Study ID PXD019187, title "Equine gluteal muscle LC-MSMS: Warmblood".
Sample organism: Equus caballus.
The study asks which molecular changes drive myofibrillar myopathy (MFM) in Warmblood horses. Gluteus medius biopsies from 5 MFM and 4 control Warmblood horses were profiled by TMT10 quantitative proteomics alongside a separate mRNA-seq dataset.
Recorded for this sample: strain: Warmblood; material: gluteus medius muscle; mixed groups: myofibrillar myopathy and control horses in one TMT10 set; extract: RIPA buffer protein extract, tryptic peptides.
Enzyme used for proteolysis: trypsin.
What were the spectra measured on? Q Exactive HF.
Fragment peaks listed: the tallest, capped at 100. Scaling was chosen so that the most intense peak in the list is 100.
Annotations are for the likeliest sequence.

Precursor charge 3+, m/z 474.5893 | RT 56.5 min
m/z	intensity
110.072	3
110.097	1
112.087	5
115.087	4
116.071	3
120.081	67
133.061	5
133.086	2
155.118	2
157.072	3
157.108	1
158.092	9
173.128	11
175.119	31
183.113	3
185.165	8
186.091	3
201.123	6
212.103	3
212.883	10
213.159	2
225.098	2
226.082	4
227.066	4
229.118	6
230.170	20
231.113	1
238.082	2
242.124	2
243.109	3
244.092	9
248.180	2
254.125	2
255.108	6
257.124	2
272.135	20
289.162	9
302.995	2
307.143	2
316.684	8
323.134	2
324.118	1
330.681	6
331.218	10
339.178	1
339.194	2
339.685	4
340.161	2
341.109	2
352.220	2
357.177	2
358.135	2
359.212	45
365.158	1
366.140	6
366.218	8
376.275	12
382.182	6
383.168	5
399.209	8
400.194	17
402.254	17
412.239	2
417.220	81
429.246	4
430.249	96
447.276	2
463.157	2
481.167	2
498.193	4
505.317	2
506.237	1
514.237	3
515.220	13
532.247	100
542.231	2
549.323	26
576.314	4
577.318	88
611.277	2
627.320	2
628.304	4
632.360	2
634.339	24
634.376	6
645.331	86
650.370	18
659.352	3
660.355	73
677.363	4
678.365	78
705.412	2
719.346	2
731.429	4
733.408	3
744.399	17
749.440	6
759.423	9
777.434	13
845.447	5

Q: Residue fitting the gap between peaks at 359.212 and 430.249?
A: Delta = 71.037; match: alanine (A) (residue mass 71.037).

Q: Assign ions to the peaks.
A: 112.087 [imm(R-NH3)], 120.081 [imm(F)], 157.108 [y_1-H2O], 158.092 [y_1-NH3], 173.128 [internal TV-CO], 175.119 [y_1], 183.113 [internal TV-H2O], 185.165 [internal VI-CO], 201.123 [internal TV], 213.159 [internal VI], 229.118 [internal ID], 230.170 [cleaved tag], 243.109 [internal QN], 244.092 [internal DQ], 272.135 [y_2-NH3], 289.162 [y_2], 331.218 [a_1], 357.177 [internal IDQ], 358.135 [internal DQN], 359.212 [b_1], 399.209 [y_3-H2O], 400.194 [y_3-NH3], 402.254 [a_2], 412.239 [b_2-H2O], 417.220 [y_3], 430.249 [b_2], 514.237 [y_4-H2O], 515.220 [y_4-NH3], 532.247 [y_4], 549.323 [a_3], 577.318 [b_3], 627.320 [y_5-H2O], 628.304 [y_5-NH3], 645.331 [y_5], 650.370 [a_4], 660.355 [b_4-H2O], 678.365 [b_4], 744.399 [y_6], 749.440 [a_5], 759.423 [b_5-H2O], 777.434 [b_5], 845.447 [y_7]

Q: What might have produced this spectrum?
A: (+229.16)-EAFTVIDQNR
Probability correct: 99%

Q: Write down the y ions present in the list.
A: y1, y2, y3, y4, y5, y6 and y7.

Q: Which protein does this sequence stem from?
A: Myosin light chain 11 (MYL11, A0A9L0RRT1), residues 62 to 71.

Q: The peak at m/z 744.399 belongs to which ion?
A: The signal at m/z 744.399 corresponds to y_6, namely the last 6 residues (VIDQNR), charge 1+.

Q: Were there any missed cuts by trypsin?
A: There are none.